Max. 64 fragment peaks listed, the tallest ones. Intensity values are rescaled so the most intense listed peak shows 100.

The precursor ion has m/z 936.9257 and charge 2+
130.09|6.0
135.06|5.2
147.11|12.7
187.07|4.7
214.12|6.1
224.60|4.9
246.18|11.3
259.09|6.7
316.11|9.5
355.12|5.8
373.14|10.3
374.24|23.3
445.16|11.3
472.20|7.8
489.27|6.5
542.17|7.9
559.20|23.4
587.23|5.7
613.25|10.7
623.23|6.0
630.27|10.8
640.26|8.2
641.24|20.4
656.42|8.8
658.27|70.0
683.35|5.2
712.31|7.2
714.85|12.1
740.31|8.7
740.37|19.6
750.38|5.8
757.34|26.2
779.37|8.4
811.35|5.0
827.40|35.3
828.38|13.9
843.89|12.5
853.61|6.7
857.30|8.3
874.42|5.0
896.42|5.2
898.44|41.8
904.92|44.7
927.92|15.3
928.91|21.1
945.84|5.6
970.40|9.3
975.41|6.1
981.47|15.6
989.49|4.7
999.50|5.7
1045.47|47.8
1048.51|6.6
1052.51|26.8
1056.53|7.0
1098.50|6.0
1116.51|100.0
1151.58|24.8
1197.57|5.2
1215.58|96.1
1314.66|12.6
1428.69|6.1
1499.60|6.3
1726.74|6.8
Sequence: ADEENVVAM(ox)ASGGHDGAVK, probability 99%
Modified residues: oxidation on M9
Molecular formula: C75H121N23O31S
Precursor mass error: +2.6 ppm
Bond coverage: 15 of 18
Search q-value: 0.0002
Observed mass: 1871.837 Da
Order taken from the database: A1-D2, G13-H14, G16-A17
Fragment annotation: y1 147.11, y2 246.18, y4 374.24, y5 489.27, y7 683.35, y8 740.37, y9 827.40, y10 898.44, y11 1045.47, y12 1116.51, y13 1215.58, y14 1314.66, y15 1428.69, y15 2+ 714.85, y16 2+ 779.37, y17 2+ 843.89, b2 187.07, b3 316.11, b4 445.16, b5 559.20, b6 658.27, b7 757.34, b9 975.41, b15 1499.60, b18 1726.74, y1-NH3 130.09, y11-CH4SO 981.47, y12-CH4SO 1052.51, y12-H2O 1098.50, y13-CH4SO 1151.58, y13-H2O 1197.57, b5-NH3 542.17, b6-H2O 640.26, b6-NH3 641.24, b7-NH3 740.31, b8-NH3 811.35, a6 630.27, parent-CH4SO 2+ 904.92, parent-H2O 2+ 927.92, int(NV) 214.12, int(EE) 259.09, int(EEN-H2O) 355.12, int(EEN) 373.14, int(EENV) 472.20

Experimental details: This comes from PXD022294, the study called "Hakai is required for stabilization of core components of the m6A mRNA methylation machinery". The material is from Drosophila melanogaster. Protein cleavage by trypsin. Fragmentation: HCD; instrument: Q Exactive Plus.